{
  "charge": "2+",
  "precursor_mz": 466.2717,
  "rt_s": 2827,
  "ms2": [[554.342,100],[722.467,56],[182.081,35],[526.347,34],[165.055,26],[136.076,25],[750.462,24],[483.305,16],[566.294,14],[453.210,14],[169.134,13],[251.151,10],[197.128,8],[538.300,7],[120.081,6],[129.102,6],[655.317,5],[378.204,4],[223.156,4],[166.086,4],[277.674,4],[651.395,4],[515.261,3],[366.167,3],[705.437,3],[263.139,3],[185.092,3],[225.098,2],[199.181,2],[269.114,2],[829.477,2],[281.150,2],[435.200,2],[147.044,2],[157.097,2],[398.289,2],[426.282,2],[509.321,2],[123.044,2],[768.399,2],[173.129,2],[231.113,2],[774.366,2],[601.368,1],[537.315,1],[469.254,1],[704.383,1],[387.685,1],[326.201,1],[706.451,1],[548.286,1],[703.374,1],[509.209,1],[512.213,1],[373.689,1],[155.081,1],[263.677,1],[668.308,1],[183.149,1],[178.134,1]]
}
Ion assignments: 129.10 [int(GV-CO)] | 136.08 [imm Y] | 157.10 [int(GV)] | 169.13 [int(PV-CO)] | 182.08 [y1] | 197.13 [int(PV)] | 263.14 [y2-H2O] | 277.67 [b6++] | 281.15 [y2] | 326.20 [b7++] | 378.20 [y3] | 398.29 [a4] | 426.28 [b4] | 483.31 [b5] | 526.35 [a6] | 537.32 [b6-NH3] | 554.34 [b6] | 651.40 [b7] | 722.47 [a8] | 750.46 [b8]
Candidates, best first: {"RIGVGAPVY": "99%"}
Mods: none
Explained intensity: 70%
Bond coverage: 5 of 8
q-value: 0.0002
From protein: Core histone macro-H2A.1 (MACROH2A1, O75367)
Location: 40-48
Taxon: Homo sapiens
Measured neutral mass: 930.529 Da
Residues the ladder does not order: R1-V4

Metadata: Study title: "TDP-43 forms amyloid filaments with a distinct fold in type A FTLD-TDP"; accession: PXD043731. Species of origin: Homo sapiens. The digestion used chymotrypsin. The instrument in this experiment was Orbitrap Eclipse; ions were fragmented by HCD.